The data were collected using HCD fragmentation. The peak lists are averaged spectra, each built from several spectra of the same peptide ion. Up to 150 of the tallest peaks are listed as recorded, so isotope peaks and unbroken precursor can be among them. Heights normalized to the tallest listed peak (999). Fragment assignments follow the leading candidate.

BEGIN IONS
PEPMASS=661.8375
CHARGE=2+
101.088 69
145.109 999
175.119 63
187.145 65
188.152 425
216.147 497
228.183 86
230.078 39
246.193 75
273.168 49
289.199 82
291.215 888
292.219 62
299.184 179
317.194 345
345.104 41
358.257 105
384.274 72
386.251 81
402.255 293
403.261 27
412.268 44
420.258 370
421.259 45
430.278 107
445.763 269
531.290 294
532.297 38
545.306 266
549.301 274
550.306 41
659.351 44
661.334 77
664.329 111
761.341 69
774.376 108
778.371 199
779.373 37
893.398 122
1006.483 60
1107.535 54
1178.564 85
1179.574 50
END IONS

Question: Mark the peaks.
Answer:
cleaved tag: 145.109
a1: 188.152
b1: 216.147
int(DN): 230.078
a2: 289.199
y1: 291.215
y1+i: 292.219
b2-H2O: 299.184
b2: 317.194
int(DND): 345.104
b3-H2O: 412.268
y2: 420.258
y2+i: 421.259
b3: 430.278
y3-H2O: 531.290
y3-H2O+i: 532.297
b4: 545.306
y3: 549.301
y3+i: 550.306
b5: 659.351
y4: 664.329
y5-NH3: 761.341
b6: 774.376
y5: 778.371
y5+i: 779.373
y6: 893.398
y7: 1006.483
y8: 1107.535

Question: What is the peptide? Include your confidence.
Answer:
* [iTRAQ4plex]-ATLDNDEEK[iTRAQ4plex]	confident